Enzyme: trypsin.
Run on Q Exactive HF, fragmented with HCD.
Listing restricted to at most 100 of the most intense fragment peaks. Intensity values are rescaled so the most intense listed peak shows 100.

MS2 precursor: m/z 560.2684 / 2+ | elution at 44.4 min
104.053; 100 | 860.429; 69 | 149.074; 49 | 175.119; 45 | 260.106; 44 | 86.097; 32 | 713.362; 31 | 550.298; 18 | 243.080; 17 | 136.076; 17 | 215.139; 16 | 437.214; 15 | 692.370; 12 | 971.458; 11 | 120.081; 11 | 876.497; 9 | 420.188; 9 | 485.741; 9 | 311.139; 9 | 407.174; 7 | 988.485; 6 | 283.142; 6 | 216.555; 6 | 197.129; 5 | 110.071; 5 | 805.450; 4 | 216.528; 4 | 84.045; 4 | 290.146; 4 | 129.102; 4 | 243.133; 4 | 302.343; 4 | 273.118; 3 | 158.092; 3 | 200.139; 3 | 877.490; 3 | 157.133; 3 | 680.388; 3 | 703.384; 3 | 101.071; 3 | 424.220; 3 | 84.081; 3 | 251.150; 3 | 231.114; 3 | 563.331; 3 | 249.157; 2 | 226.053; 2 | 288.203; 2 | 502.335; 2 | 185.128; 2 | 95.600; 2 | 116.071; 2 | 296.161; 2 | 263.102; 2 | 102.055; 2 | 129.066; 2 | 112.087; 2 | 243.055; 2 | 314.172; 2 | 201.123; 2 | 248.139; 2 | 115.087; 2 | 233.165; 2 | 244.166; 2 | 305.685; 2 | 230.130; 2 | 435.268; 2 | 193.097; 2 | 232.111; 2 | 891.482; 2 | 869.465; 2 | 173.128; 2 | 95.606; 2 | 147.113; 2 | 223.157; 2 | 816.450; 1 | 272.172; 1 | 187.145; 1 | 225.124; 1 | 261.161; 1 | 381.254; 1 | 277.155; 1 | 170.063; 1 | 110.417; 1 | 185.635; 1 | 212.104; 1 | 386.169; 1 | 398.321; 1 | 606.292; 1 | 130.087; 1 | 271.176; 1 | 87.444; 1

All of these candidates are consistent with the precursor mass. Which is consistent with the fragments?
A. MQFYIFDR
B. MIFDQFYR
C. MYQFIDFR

A, MQFYIFDR.

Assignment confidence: confident, 99%
Assignments: 84.045 [immonium Q-NH3], 86.097 [immonium L/I], 101.071 [immonium Q], 104.053 [immonium M], 112.087 [immonium R-NH3], 120.081 [immonium F], 136.076 [immonium Y], 158.092 [y1-NH3], 175.119 [y1], 232.111 [a2], 233.165 [internal IF-CO], 243.080 [b2-NH3], 249.157 [internal YI-CO], 260.106 [b2], 261.161 [internal IF], 263.102 [internal FD], 273.118 [y2-NH3], 277.155 [internal YI], 283.142 [internal FY-CO], 290.146 [y2], 311.139 [internal FY], 407.174 [b3], 420.188 [y3-NH3], 424.220 [internal FYI], 437.214 [y3], 485.741 [y7-H2O++], 550.298 [y4], 713.362 [y5], 860.429 [y6], 971.458 [y7-NH3], 988.485 [y7]